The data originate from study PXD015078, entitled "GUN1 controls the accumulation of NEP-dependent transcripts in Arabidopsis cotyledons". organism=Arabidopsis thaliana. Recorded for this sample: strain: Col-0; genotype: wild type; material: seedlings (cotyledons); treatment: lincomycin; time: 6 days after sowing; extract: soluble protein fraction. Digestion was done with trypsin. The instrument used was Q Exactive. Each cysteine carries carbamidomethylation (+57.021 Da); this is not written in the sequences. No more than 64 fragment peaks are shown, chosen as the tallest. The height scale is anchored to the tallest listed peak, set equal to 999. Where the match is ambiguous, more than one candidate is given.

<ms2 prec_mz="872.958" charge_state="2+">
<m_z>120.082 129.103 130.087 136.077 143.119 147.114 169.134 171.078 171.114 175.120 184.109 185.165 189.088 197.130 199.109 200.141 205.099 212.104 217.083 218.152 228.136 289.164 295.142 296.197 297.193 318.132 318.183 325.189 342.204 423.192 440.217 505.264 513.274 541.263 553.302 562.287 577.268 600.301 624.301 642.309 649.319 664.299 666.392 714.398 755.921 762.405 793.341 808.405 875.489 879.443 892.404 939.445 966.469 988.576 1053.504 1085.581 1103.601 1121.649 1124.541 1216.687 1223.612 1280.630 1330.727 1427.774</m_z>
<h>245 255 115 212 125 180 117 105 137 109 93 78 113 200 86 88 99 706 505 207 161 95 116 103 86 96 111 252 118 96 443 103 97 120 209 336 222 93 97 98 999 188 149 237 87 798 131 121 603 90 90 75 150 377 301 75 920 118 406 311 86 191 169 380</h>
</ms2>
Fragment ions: 649.319 [y7], 1103.601 [y11], 762.405 [y8], 212.104 [internal PN], 875.489 [y9], 217.083 [b2], 440.217 [internal PNID], 1427.774 [y14], 988.576 [y10], 562.287 [y6], 1216.687 [y12], 129.103 [y1-H2O], 325.189 [internal PNI], 714.398 [y14++], 553.302 [internal PNIDL], 218.152 [y2], 147.114 [y1], 1330.727 [y13], 228.136 [internal NI], 171.114 [internal TP-CO], 342.204 [internal IDL], 130.087 [y1-NH3], 189.088 [a2], 505.264 [y5], 642.309 [b6], 624.301 [b6-H2O], 318.132 [b3], 184.109 [internal PN-CO], 200.141 [y2-H2O], 755.921 [y15-H2O++], 1223.612 [b12-NH3], 199.109 [internal TP], 1085.581 [y11-H2O]
Top hit: TDTPNIDLLISGGTEAK
How sure: high
Modifications: none
Elemental formula: C74H125N19O29
Calculated monoisotopic mass: 1743.8891 Da
Explained intensity: 68%
Backbone bonds with an ion: 13 of 16
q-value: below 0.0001
Neutral mass: 1743.901 Da